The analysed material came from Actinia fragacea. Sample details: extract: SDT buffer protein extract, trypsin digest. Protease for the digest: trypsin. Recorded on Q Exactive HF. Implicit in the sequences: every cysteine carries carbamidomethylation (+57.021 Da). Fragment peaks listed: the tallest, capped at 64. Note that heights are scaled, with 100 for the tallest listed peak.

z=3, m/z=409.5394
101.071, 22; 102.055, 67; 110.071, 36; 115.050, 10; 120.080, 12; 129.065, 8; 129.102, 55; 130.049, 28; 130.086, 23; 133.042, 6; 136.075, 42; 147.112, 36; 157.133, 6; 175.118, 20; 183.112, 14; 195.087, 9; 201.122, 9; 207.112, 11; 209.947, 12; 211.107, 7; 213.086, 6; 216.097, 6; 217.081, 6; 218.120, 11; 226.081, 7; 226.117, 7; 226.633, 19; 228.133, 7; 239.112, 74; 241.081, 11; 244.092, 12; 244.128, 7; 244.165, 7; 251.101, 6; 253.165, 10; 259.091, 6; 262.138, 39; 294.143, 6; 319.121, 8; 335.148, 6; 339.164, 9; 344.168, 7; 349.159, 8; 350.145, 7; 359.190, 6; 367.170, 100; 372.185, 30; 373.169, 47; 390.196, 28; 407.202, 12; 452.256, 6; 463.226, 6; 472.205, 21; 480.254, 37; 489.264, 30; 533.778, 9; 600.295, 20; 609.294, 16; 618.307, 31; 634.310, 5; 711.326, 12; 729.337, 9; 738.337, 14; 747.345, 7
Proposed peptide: THQLEEVQDK - 99%
PTMs: none
Elemental formula: C51H83N15O20
Calculated monoisotopic mass: 1225.5939 Da
Error: +2.0 ppm
Share of listed intensity explained: 70%
Backbone bonds with an ion: 8 of 9
Source protein: Myosin-10-like (LOC116307794, A0A6P8J216)
Ions assigned:
ion	m/z
b3	367.170
b2	239.112
imm(E)	102.055
y1-H2O	129.102
y3-NH3	373.169
y2	262.138
b4	480.254
imm(H)	110.071
y1	147.112
y5	618.307
y3-H2O	372.185
y4	489.264
y3	390.196
y1-NH3	130.086
imm(Q)	101.071
int. EVQD	472.205
y5-H2O	600.295
b5	609.294
b6	738.337
int. QD	244.092
int. EE-H2O	241.081
y6-H2O	729.337
b3-H2O	349.159
y2-H2O	244.128
int. VQ	228.133
b3-NH3	350.145
y6	747.345
a4	452.256
int. QD-CO	216.097
b4-NH3	463.226
int. EE	259.091